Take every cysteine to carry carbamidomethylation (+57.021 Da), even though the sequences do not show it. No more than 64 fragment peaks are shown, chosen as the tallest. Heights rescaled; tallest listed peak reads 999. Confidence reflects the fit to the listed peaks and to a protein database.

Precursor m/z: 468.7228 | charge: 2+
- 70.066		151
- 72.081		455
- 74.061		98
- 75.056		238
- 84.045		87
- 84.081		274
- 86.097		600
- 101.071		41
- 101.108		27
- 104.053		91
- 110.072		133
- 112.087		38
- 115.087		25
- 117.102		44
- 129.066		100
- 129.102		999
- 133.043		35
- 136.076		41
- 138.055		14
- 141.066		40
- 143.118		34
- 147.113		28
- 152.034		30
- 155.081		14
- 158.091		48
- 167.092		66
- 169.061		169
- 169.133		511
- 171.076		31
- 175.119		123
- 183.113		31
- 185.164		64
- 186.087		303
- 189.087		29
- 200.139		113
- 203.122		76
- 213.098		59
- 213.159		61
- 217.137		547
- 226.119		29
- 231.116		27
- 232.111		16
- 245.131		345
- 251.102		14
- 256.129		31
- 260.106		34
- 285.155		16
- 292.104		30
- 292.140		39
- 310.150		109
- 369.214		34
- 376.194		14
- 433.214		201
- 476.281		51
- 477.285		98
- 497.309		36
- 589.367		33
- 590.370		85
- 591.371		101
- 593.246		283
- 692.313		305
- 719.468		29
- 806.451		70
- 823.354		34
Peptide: LMVCGGGSR (0.99)
Modifications: only the fixed ones
Elemental formula: C36H65N13O12S2
Error: -0.7 ppm
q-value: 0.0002
Organism: Escherichia coli
Neutral mass: 935.431 Da
Residues whose order the peaks leave open: G6-S8
Peak labels: 72.081: imm. V | 86.097: imm. L/I | 104.053: imm. M | 112.087: imm. R-NH3 | 133.043: imm. C(cam) | 158.091: y1-NH3 | 175.119: y1 | 217.137: a2 | 245.131: b2 | 376.194: y4 | 433.214: y5 | 593.246: y6 | 692.313: y7 | 823.354: y8

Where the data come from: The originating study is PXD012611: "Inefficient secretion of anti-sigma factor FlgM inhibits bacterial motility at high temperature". Sample origin: Escherichia coli. Conditions of this sample: run type: fraction series; material: cells; pool: peptides of all growth temperatures (37°C and 42°C); extract: high pH reversed-phase peptide fraction. enzyme=trypsin. Measured on Q Exactive.